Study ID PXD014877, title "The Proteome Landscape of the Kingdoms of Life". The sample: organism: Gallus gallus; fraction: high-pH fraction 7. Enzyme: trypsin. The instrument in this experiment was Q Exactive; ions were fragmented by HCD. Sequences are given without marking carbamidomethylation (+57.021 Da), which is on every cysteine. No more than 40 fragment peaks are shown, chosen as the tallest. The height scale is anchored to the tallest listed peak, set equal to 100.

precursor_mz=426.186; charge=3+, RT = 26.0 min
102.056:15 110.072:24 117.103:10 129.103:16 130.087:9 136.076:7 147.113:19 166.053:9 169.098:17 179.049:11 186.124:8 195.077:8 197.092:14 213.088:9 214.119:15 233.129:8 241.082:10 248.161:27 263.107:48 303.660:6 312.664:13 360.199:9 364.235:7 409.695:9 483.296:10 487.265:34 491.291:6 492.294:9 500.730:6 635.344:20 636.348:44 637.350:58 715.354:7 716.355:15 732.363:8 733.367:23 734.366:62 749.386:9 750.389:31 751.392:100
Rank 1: EEEASEW[Trp->Kynurenin]QHK
Est. probability: 0.35
Other contenders: anything else (confidence 0.65)
Assignments: 147.11 is y1 +K, 409.70 is y6^2, 129.10 is y1-18, 130.09 is y1-17, 500.73 is y8-18^2, 241.08 is b2-18, 102.06 is a1, 110.07 is imm. H